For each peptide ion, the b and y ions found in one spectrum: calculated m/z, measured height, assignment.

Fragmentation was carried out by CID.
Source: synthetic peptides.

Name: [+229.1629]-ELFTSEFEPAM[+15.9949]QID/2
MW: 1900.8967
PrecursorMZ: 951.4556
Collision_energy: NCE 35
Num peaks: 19
359.213 22 b1
375.187 22 y3
472.297 33 b2
522.223 22 y4
619.365 55 b3
690.313 733 y6
720.413 67 b4
807.445 33 b5
819.355 244 y7
936.488 111 b6
966.424 22 y8
1083.556 200 b7
1095.466 33 y9
1182.498 22 y10
1212.599 999 b8
1283.546 22 y11
1380.688 33 b10
1430.614 11 y12
1527.724 44 b11

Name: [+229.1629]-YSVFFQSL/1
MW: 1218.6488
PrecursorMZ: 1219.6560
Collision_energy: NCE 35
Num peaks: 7
393.234 70 b1
480.266 140 b2
579.334 290 b3
726.402 529 b4
873.471 470 b5
1001.529 889 b6
1088.561 999 b7

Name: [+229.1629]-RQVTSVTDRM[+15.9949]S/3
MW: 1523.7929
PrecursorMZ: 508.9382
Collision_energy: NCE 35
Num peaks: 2
409.186 125 y3
558.814 999 b8++

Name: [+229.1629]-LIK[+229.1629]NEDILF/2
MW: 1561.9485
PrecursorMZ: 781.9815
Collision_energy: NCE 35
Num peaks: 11
343.254 30 b1
456.338 20 b2
464.323 20 b4++
528.845 50 b5++
586.358 999 b6++
642.900 380 b7++
699.442 509 b8++
1107.625 30 y7
1171.709 10 b6
1220.709 30 y8
1284.793 10 b7

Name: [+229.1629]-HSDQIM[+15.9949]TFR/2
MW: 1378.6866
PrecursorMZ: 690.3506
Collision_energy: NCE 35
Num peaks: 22
322.187 30 y2
349.177 10 b4++
367.229 130 b1
405.719 30 b5++
406.210 50 y6++
423.235 40 y3
454.261 40 b2
479.237 30 b6++
507.240 10 y8++
529.761 20 b7++
569.288 999 b3
570.270 170 y4
603.295 20 b8++
683.354 20 y5
697.347 30 b4
810.431 110 b5
811.413 609 y6
926.440 40 y7
957.466 50 b6
1013.472 170 y8
1058.514 20 b7
1205.582 50 b8